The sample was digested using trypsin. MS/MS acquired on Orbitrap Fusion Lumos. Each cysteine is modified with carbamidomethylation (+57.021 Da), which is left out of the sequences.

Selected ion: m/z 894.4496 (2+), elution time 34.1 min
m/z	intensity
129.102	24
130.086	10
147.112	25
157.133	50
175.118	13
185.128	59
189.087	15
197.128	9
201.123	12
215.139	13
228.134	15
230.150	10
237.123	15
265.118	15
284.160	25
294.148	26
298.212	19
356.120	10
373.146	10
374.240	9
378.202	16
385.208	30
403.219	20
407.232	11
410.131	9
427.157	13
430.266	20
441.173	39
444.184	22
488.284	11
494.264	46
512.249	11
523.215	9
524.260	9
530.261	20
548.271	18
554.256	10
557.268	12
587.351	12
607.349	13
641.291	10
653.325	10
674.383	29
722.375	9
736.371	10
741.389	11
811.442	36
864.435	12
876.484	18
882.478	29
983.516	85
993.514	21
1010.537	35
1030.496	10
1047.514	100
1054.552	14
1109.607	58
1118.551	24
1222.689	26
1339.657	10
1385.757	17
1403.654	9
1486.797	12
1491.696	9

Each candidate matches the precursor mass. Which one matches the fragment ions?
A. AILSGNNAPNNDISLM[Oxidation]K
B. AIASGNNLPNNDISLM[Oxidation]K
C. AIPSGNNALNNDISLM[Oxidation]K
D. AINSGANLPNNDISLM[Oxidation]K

AILSGNNAPNNDISLM[Oxidation]K, labeled A. Matching b and y ions: 13 for A, 10 for B, 7 for C and 10 for D.

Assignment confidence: confident, 99%
Labelled peaks:
147.112  y1 +K
294.148  y2 +M[Oxidation]
407.232  y3 +L
494.264  y4 +S
607.349  y5 +I
722.375  y6 +D
1047.514  y9 +PNN
524.260  y9++
1118.551  y10 +A
1403.654  y13 +GNN
185.128  b2 +AI
298.212  b3 +L
741.389  b8
129.102  y1-H2O
130.086  y1-NH3
230.150  y2-CH4SO
430.266  y4-CH4SO
983.516  y9-CH4SO
1030.496  y9-NH3
1054.552  y10-CH4SO
1339.657  y13-CH4SO
653.325  b7-NH3
157.133  a2
373.146  internal SGNN
441.173  internal PNND
554.256  internal PNNDI
641.291  internal PNNDIS
Likely interfering peptide: STITYLVQAHSVNGAVK (2+, m/z 894.48): b2 189.087, y4 374.240, b4 403.219, y5 488.284, y6 587.351, y7 674.383, y8 811.442, y9 882.478, y10 1010.537, y11 1109.607, y12 1222.689, y13 1385.757, y14 1486.797